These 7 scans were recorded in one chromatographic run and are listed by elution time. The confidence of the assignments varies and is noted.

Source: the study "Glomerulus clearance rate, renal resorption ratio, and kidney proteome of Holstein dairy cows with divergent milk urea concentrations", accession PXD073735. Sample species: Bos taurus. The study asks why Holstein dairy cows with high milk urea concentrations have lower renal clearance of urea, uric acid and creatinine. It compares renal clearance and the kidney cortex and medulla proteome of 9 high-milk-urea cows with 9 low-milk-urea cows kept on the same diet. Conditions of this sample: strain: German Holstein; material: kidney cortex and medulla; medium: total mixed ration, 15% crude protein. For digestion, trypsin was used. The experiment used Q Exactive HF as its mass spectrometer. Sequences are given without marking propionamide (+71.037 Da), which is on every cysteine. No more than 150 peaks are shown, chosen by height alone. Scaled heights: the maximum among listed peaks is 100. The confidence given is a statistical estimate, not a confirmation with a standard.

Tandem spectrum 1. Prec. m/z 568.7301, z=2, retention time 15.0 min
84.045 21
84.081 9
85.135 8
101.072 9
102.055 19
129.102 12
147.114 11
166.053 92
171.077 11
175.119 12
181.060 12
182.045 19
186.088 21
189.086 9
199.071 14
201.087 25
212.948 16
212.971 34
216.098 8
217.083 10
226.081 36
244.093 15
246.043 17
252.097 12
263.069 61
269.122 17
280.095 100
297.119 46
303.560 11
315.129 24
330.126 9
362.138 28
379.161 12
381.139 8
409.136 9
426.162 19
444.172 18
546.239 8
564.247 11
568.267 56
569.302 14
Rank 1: ENAEEGQVNM[+15.9949]
Est. probability: 99%
PTMs: oxidation on M10
Calculated mass: 1135.4452 Da
Bond coverage: 7 of 9
Protein match: CD99 molecule (CD99, A0A3Q1NN33)
Taxon: Bos taurus
Precursor neutral mass: 1135.446 Da
Fragment ions:
84.05 imm(E-H2O)
101.07 imm(Q)
102.06 a1
166.05 y1
186.09 int. NA
201.09 int. AE
216.10 a2
226.08 b2-H2O
244.09 b2
263.07 y2-NH3
280.10 y2
297.12 b3-H2O
315.13 b3
330.13 int. AEE
362.14 y3-NH3
379.16 y3
426.16 b4-H2O
444.17 b4
564.25 y5

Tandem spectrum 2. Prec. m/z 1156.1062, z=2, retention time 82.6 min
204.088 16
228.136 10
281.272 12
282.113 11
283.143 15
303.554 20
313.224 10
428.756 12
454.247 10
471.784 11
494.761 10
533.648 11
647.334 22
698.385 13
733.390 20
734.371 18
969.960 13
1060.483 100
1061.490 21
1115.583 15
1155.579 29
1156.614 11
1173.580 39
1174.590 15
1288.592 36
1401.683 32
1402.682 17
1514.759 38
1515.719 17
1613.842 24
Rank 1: LVGQGATAVLLDLPNSDGE[+14.0157]TQAK
Est. probability: 35%
Precursor neutral mass: 2310.198 Da
Fragment ions:
647.33 y6
698.39 b8
1060.48 y10
1061.49 y10 isotope
1173.58 y11
1174.59 y11 isotope
1288.59 y12
1401.68 y13
1402.68 y13 isotope
1514.76 y14
1613.84 y15

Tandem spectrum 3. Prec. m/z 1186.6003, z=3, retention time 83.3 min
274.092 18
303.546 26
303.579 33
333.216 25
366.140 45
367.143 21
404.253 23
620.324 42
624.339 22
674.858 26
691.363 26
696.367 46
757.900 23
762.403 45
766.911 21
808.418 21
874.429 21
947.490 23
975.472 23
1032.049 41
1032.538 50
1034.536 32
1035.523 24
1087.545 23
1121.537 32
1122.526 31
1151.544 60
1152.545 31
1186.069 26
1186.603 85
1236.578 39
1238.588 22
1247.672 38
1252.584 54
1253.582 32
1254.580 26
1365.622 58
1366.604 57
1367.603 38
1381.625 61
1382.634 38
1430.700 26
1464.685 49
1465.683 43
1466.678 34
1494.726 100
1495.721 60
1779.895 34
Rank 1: KPSQPASPGLANVTTTVEGNILETGM[+15.9949]GQAASEASVK as its M+1 isotope
Est. probability: 90%
PTMs: oxidation on M26
Calculated mass: 3555.7727 Da
Bond coverage: 13 of 35
Protein match: Protein deacetylase HDAC6 (HDAC6, A0A3Q1MFK1)
Taxon: Bos taurus
Precursor neutral mass: 3556.779 Da (M+1 peak)
Fragment ions:
333.22 y3
404.25 y4
620.32 y6
624.34 b13^2+
674.86 b14^2+
691.36 y7
696.37 b7
762.40 y8
766.91 b16-H2O^2+
947.49 y10
1032.05 b21^2+
1087.55 y12-CH4SO
1151.54 y12
1152.55 y12 isotope
1247.67 b13
1252.58 y13
1253.58 y13 isotope
1254.58 y13 2nd isotope
1381.63 y14
1382.63 y14 isotope
1494.73 y15
1495.72 y15 isotope

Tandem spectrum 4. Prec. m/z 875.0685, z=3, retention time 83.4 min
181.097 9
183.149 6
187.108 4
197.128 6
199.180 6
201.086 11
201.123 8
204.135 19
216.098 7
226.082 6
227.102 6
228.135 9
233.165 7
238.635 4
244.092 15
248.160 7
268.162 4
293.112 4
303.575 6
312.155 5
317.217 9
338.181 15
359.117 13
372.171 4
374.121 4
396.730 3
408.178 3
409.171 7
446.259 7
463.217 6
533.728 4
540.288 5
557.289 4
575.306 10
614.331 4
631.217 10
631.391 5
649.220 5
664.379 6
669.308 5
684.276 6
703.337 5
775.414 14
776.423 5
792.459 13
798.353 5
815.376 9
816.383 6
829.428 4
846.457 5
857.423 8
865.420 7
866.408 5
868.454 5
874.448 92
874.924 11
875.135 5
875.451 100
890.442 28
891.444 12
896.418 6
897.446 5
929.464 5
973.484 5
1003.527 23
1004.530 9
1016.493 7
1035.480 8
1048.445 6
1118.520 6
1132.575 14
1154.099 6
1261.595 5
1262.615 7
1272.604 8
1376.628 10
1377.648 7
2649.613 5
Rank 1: NEDLTELLN[+0.9840]GM[+15.9949]DEELDSLEELGK
Est. probability: 55%
Lower-ranked matches: NEDLTELLNGM[+15.9949]DEELDSLEELGK as its M+1 isotope [35%]
Protein match: Ankyrin 3 (ANK3, A0AAA9RXF1)
Taxon: Bos taurus
Precursor neutral mass: 2622.184 Da
Fragment ions (top candidate):
187.11 y2-NH3
201.12 int. SL
204.14 y2
216.10 a2
226.08 b2-H2O
244.09 b2
317.22 y3
359.12 b3
446.26 y4
557.29 y5-H2O
575.31 y5
684.28 b6-H2O
775.41 y7
776.42 y7 isotope
798.35 b7-NH3
815.38 b7
816.38 b7 isotope
890.44 y8
891.44 y8 isotope
1003.53 y9
1004.53 y9 isotope
1132.58 y10
1261.60 y11
1376.63 y12

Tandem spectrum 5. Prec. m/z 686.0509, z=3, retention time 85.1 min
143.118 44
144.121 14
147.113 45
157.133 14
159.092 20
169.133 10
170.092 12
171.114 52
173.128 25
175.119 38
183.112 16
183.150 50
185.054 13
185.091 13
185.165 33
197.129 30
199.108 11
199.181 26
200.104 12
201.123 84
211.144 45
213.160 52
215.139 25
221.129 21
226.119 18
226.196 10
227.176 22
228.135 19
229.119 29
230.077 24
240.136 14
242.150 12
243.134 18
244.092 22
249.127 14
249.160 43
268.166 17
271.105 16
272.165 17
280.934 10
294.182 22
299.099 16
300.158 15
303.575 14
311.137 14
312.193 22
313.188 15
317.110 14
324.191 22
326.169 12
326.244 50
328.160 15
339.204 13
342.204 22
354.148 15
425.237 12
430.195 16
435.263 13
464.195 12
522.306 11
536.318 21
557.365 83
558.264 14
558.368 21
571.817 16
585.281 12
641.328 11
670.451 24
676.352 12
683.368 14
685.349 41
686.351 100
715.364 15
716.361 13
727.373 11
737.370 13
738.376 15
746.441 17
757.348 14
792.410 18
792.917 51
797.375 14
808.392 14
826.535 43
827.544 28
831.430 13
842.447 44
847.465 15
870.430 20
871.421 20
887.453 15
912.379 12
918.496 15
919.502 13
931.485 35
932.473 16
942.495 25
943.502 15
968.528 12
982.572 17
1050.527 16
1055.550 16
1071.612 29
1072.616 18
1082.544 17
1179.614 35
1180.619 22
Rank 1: NDSLQAQLINMGVIPTLVK as its M+2 isotope
Est. probability: 99%
PTMs: none
Calculated mass: 2053.1242 Da
Bond coverage: 10 of 18
Protein match: Rap1 GTPase-GDP dissociation stimulator 1 (RAP1GDS1, Q04173)
Taxon: Bos taurus
Precursor neutral mass: 2055.131 Da (M+2 peak)
Fragment ions:
147.11 y1
230.08 b2
299.10 b3-H2O
317.11 b3
430.20 b4
536.32 y10^2+
557.37 y5
558.37 y5 isotope
670.45 y6
757.35 b7
826.54 y8
827.54 y8 isotope
870.43 b8
1071.61 y10
1072.62 y10 isotope

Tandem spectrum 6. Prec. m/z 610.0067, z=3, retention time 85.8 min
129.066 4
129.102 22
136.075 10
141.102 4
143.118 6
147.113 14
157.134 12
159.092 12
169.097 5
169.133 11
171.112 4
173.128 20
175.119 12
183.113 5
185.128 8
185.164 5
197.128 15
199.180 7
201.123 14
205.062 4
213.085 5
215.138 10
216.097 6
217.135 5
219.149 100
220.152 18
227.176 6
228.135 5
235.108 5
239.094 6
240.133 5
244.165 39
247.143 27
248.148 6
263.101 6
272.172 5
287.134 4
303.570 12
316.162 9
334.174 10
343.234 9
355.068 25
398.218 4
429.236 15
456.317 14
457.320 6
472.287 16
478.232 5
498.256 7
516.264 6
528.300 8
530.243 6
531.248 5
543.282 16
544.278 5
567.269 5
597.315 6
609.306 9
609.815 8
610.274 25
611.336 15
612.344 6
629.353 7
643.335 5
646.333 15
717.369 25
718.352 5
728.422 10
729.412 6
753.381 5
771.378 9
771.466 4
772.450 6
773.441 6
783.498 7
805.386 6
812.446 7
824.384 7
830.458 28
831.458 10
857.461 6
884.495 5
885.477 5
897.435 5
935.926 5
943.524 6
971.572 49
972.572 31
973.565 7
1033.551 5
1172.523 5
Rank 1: LEDTALQILLACPISR as its M+1 isotope
Est. probability: 99%
PTMs: only the fixed ones
Calculated mass: 1825.9972 Da
Bond coverage: 10 of 15
Protein match: Leucine-rich PPR motif-containing protein, mitochondrial (LRPPRC, A0AAA9SR44)
Taxon: Bos taurus
Precursor neutral mass: 1826.998 Da (M+1 peak)
Fragment ions:
175.12 y1
215.14 a2
228.14 y4-NH3^2+
472.29 y4
530.24 b5
531.25 b5 isotope
643.34 b6
646.33 y5
717.37 y6
753.38 b7-H2O
771.38 b7
812.45 y7-H2O
830.46 y7
831.46 y7 isotope
857.46 y15^2+
943.52 y8

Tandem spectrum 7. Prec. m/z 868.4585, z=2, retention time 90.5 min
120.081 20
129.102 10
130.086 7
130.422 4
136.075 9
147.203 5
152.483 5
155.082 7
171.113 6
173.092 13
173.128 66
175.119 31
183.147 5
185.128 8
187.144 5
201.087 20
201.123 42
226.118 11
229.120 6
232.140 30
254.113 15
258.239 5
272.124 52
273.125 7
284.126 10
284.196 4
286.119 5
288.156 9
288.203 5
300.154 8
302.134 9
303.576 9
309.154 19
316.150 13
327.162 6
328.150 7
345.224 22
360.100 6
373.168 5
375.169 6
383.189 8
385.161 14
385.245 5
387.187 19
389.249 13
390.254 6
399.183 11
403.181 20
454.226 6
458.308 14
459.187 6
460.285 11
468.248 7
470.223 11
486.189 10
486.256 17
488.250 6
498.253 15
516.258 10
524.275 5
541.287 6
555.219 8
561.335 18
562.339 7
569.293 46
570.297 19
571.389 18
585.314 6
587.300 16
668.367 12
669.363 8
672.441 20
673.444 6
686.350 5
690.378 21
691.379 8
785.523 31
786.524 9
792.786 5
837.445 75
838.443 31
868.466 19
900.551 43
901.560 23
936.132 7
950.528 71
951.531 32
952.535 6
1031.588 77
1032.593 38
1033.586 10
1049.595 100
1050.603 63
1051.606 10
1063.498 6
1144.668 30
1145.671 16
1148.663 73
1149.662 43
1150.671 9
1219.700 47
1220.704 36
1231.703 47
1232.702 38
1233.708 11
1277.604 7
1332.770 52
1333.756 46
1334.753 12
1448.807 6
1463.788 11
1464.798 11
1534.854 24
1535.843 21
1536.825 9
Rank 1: EAAMTSLMDLTLLLGR as its M+1 isotope
Est. probability: 99%
PTMs: none
Calculated mass: 1733.9056 Da
Bond coverage: 14 of 15
Protein match: Tubulin-specific chaperone D (TBCD, Q28205)
Taxon: Bos taurus
Precursor neutral mass: 1734.902 Da (M+1 peak)
Fragment ions:
173.09 a2
175.12 y1
201.09 b2
232.14 y2
254.11 b3-H2O
272.12 b3
273.13 b3 isotope
284.20 int. LLG
345.22 y3
375.17 int. AAMT
458.31 y4
571.39 y5
672.44 y6
673.44 y6 isotope
785.52 y7
786.52 y7 isotope
900.55 y8
901.56 y8 isotope
1031.59 y9
1032.59 y9 isotope
1144.67 y10
1145.67 y10 isotope
1231.70 y11
1232.70 y11 isotope
1233.71 y11 2nd isotope
1277.60 b12
1332.77 y12
1463.79 y13
1464.80 y13 isotope
1534.85 y14